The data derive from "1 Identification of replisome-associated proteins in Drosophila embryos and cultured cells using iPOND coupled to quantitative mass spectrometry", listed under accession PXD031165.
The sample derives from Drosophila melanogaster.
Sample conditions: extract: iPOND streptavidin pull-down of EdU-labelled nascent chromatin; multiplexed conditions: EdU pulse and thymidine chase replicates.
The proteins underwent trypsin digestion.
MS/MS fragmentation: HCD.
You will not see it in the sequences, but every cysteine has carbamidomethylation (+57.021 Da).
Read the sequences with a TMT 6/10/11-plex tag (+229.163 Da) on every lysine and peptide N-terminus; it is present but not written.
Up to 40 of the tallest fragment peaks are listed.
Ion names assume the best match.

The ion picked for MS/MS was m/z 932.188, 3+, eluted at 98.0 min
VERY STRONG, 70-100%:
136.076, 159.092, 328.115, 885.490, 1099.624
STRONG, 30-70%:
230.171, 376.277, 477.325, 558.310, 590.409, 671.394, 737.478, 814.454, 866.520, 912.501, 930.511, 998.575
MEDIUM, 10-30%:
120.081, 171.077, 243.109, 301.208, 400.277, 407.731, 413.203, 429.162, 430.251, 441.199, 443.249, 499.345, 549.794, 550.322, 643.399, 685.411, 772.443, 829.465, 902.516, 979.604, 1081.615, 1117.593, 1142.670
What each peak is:
376.28: y1
477.33: y2
590.41: y3
737.48: y4
866.52: y5
979.60: y6
1142.67: y7
301.21: b1
400.28: b2
499.35: b3
685.41: b5
814.45: b6
885.49: b7
998.58: b8
1099.62: b9
1081.62: b9-H2O
328.12: internal PDD
429.16: internal TPDD
441.20: internal PDDL
120.08: imm. F
136.08: imm. Y
230.17: intact tag
Proposed peptide: AVVGEEALTPDDLLYLEFLTK - high
Molecular formula: C124[13C]8H210N24[15N]2O39 | Explained intensity: 63% | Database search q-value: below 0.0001 | Protein's organism: Drosophila melanogaster | Observed mass: 2793.542 Da